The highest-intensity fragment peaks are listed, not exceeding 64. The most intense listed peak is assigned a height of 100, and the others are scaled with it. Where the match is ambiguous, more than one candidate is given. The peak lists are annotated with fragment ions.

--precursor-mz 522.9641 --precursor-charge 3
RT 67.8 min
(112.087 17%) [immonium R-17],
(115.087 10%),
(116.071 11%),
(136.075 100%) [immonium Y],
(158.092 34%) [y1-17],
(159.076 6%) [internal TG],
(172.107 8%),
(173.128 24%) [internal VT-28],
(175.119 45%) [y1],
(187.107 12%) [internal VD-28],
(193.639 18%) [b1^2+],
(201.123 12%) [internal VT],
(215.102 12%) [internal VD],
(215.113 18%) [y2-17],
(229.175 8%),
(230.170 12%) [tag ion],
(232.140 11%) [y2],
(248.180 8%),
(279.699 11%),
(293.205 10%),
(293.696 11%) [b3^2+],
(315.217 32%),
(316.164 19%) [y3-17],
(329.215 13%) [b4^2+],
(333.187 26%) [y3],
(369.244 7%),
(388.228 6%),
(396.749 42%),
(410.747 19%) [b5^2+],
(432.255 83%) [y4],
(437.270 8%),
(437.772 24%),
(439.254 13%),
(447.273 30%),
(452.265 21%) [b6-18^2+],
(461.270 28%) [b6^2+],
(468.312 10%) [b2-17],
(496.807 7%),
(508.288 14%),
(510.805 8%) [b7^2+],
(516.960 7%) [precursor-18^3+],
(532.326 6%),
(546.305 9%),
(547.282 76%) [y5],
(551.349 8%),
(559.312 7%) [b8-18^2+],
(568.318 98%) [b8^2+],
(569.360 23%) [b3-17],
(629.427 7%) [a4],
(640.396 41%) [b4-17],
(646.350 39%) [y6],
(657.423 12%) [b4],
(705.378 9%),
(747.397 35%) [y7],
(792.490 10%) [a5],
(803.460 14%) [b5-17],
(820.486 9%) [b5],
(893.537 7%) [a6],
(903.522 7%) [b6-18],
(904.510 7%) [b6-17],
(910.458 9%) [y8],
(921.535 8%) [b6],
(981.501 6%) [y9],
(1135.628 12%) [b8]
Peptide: (+229.16)-RVTAYTVDVTGR
Probability correct: 99%
Modifications: a TMT 6/10/11-plex tag on the N-terminus
Intensity explained: 78%
Cleavages seen: 10 of 11
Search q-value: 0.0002
Protein's organism: Mus musculus
Precursor neutral mass: 1565.870 Da
Order not fixed by the main ion series: V2-T3

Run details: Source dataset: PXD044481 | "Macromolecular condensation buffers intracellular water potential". Origin (species): Mus musculus. Protease for the digest: trypsin. For these measurements the instrument was Q Exactive and fragmentation was done by HCD.